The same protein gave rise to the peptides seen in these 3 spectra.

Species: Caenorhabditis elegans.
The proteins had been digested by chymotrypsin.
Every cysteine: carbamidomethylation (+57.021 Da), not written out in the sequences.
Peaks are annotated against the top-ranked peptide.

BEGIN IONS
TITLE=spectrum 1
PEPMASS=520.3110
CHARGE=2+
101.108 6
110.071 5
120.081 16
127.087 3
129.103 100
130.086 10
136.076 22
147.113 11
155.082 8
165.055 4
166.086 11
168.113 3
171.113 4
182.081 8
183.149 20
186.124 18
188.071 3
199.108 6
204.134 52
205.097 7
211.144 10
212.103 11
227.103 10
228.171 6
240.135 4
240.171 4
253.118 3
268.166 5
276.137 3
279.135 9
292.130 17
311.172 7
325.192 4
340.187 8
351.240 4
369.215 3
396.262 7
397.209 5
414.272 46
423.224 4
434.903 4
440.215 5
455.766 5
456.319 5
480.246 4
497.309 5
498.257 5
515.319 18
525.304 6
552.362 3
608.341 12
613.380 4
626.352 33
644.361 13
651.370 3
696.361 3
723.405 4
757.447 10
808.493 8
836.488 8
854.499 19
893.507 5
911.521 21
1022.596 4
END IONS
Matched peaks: {"y1 +K": 147.113, "y2 +G": 204.134, "y4 +PI": 414.272, "y5 +T": 515.319, "y6 +E": 644.361, "y7 +L": 757.447, "y8 +P": 854.499, "y9 +G": 911.521, "b2 +KG": 186.124, "b4 +PL": 396.262, "b5 +E": 525.304, "b6 +T": 626.352, "b7 +P": 723.405, "b8 +I": 836.488, "b9 +G": 893.507, "y1-H2O": 129.103, "y1-NH3": 130.086, "y5-H2O": 497.309, "b2-H2O": 168.113, "b6-H2O": 608.341, "a1": 101.108, "a8": 808.493, "internal GP-CO": 127.087, "internal GP": 155.082, "internal IG": 171.113, "internal PL-CO": 183.149, "internal TP": 199.108, "internal PL": 211.144, "internal GPL": 268.166, "internal PLE": 340.187, "internal TPIG": 369.215, "internal GPLE": 397.209, "internal PLETPI": 651.370}
Proposed sequence: KGPLETPIGK
Probability correct: 0.99

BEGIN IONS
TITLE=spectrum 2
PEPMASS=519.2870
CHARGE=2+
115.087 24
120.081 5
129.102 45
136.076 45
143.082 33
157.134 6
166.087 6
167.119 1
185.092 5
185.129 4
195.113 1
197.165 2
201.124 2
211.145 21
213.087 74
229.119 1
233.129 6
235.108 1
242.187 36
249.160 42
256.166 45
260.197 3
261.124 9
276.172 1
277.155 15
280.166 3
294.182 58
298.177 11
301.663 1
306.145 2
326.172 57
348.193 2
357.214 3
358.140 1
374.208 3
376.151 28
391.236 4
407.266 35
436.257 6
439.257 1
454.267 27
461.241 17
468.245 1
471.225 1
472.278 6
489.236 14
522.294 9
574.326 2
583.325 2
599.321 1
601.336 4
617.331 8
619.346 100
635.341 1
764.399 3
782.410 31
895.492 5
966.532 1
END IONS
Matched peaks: {"y1 +F": 166.087, "y2 +K": 294.182, "y3 +I": 407.266, "y4 +D": 522.294, "y5 +P": 619.346, "y6 +Y": 782.410, "y7 +L": 895.492, "y8 +A": 966.532, "b2 +AA": 143.082, "b3 +L": 256.166, "y2-H2O": 276.172, "y2-NH3": 277.155, "y5-H2O": 601.336, "y5-NH3++": 301.663, "y6-H2O": 764.399, "a2": 115.087, "internal AL-CO": 157.134, "internal PD-CO": 185.092, "internal AL": 185.129, "internal DI-CO": 201.124, "internal PD": 213.087, "internal DI": 229.119, "internal YP-CO": 233.129, "internal IK": 242.187, "internal YP": 261.124, "internal PDI": 326.172, "internal ALY": 348.193, "internal DIK": 357.214, "internal LYP": 374.208, "internal YPD": 376.151, "internal PDIK": 454.267, "internal LYPD": 489.236, "imm. F": 120.081, "imm. Y": 136.076}
Proposed sequence: AALYPDIKF
Probability correct: 0.99

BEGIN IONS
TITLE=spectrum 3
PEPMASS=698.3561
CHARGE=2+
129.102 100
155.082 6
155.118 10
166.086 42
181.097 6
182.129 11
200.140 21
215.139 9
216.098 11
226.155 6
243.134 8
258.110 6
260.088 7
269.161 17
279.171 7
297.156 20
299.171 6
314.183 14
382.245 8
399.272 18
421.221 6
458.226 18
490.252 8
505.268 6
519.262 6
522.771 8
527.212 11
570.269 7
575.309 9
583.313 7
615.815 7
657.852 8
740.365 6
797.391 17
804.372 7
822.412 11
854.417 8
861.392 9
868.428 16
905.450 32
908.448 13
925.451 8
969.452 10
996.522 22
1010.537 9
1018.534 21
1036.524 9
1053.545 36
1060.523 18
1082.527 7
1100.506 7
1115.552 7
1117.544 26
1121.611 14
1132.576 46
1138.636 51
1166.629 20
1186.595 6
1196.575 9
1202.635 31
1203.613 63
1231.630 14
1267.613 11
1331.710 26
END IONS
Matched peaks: {"y1 +F": 166.086, "y2 +L": 279.171, "y7": 822.412, "y8 +M[+15.9949]": 969.452, "y9 +I": 1082.527, "y10 +N": 1196.575, "y11 +A": 1267.613, "b2 +KA": 200.140, "b3 +N": 314.183, "b9": 1060.523, "b10 +G": 1117.544, "b11++ +L": 615.815, "y8-CH4SO": 905.450, "y9-CH4SO": 1018.534, "y10-CH4SO": 1132.576, "y11-CH4SO": 1203.613, "b2-H2O": 182.129, "b3-NH3": 297.156, "b7-NH3++": 421.221, "b9-CH4SO": 996.522, "b10-CH4SO": 1053.545, "b11-CH4SO": 1166.629, "internal SDG": 260.088, "internal ANI": 299.171}
Proposed sequence: KANIM[+15.9949]RQSDGLF
Probability correct: 0.99

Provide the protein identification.
Probable isocitrate dehydrogenase [NAD] subunit alpha, mitochondrial (idha-1, Q93714).

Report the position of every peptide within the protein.
KGPLETPIGK (89-98), KANIMRQSDGLF (193-204), AALYPDIKF (212-220).

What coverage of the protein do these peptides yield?
Of 358 residues, they cover 31 (9%).